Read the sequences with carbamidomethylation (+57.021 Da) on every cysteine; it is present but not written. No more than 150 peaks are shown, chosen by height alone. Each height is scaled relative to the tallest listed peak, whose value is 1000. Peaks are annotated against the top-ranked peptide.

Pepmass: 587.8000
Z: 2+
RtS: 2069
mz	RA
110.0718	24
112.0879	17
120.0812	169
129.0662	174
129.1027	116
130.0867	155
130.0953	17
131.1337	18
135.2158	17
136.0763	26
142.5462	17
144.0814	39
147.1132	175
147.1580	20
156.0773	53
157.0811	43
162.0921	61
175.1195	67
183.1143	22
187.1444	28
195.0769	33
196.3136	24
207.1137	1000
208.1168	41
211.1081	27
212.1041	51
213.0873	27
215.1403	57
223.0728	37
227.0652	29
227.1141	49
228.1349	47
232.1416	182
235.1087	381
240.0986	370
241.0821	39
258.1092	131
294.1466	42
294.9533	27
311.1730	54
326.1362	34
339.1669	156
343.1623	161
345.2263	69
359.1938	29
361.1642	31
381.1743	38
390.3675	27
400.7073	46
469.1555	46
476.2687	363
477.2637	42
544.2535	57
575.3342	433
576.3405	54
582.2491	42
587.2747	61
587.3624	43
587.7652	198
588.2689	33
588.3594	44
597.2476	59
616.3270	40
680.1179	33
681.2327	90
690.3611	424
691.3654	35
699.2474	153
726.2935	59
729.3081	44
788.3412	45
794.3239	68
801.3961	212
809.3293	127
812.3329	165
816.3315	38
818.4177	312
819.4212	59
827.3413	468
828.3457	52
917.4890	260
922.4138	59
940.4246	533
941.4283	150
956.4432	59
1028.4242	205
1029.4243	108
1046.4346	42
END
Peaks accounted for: 175.12 y1, 232.14 y2, 345.23 y3, 476.27 y4, 575.33 y5, 690.36 y6, 818.42 y7, 917.49 y8, 258.11 b2, 801.40 y7-NH3, 400.71 y7-H2O++, 240.10 b2-H2O, 241.08 b2-NH3, 339.17 b3-H2O, 582.25 b5-H2O, 343.16 internal VQD, 112.09 R-NH3 immonium, 576.34 y5 isotope, 691.37 y6 isotope, 819.42 y7 isotope
Top candidate: EQVQDVMLGR
Est. probability: 99%
Could also be: n/a
Chemical formula: C48H83N15O17S
Monoisotopic mass: 1173.5812 Da
Precursor mass error: +3.6 ppm
Matched intensity: 35%
Neutral mass: 1173.585 Da
Residues the ladder does not order: E1-Q2

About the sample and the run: Organism of origin: Homo sapiens. Acquired with HCD fragmentation.